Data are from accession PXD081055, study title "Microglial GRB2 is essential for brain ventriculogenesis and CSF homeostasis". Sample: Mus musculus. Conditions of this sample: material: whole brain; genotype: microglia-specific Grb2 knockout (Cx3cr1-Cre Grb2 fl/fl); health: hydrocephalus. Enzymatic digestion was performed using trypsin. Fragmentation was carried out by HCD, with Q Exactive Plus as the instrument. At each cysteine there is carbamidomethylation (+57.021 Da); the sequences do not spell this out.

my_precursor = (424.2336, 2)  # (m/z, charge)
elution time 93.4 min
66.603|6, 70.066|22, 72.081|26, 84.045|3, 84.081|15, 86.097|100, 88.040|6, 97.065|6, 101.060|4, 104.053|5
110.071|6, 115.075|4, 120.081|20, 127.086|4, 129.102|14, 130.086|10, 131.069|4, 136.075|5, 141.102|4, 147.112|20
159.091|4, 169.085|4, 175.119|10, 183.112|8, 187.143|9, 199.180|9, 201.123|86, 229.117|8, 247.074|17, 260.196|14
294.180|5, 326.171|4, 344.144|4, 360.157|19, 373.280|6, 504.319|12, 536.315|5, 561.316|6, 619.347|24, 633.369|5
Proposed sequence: DLDMLIK
Conf.: secure, 99%
Mods: none; Formula: C37H66N8O12S; Theoretical neutral mass: 846.4521 Da; Mass error: +0.7 ppm; Share of listed intensity explained: 66%; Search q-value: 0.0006; Organism: Mus musculus; Precursor neutral mass: 846.453 Da; Residues whose order the peaks leave open: D1-L2
Fragment assignments: 84.081 is imm(K-NH3); 86.097 is imm(L/I); 88.040 is a1; 104.053 is imm(M); 129.102 is y1-H2O; 130.086 is y1-NH3; 147.112 is y1; 201.123 is a2; 229.117 is b2; 247.074 is int. DM; 260.196 is y2; 344.144 is b3; 360.157 is int. LDM; 373.280 is y3; 504.319 is y4; 619.347 is y5